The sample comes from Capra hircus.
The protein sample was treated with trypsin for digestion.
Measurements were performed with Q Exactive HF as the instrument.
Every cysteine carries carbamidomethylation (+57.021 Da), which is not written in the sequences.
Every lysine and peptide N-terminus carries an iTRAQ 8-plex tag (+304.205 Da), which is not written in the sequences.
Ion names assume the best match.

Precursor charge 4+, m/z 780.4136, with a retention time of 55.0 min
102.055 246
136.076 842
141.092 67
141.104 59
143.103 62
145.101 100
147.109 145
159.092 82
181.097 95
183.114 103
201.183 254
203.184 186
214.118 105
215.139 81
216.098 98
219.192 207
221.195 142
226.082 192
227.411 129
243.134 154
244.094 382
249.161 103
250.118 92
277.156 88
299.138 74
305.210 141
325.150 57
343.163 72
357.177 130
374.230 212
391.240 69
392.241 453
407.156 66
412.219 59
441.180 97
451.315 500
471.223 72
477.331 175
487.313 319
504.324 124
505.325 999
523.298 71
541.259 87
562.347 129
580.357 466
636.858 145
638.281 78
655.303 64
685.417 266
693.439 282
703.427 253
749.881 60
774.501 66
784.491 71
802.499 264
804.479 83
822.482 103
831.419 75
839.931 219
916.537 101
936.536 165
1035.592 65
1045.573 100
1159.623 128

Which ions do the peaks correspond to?
451.315 is y1, 580.357 is y2, 693.439 is y3, 822.482 is y4, 936.536 is y5, 1035.592 is y6, 392.241 is b1, 505.325 is b2, 703.427 is b4, 802.499 is b5, 916.537 is b6, 1045.573 is b7, 1159.623 is b8, 562.347 is y2-18, 804.479 is y4-18, 487.313 is b2-18, 685.417 is b4-18, 784.491 is b5-18, 477.331 is a2, 774.501 is a5, 214.118 is int. VN, 215.139 is int. LE-28, 216.098 is int. NE-28, 226.082 is int. NE-18, 243.134 is int. LE, 244.094 is int. NE, 357.177 is int. ENL, 407.156 is int. ENY, 412.219 is int. PTVN, 541.259 is int. PTVNE, 655.303 is int. PTVNEN, 102.055 is imm. E, 136.076 is imm. Y, 305.210 is tag ion

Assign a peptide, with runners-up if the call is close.
* SIPTVNENLENYYLEVNELEK: confident, 99%

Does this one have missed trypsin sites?
None were missed.

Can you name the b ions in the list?
b1, b2, b4, b5, b6, b7 and b8.

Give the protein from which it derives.
Lumican (LUM, A0A452FV45), residues 272 to 292 (not unique: other genes encoding it, 1).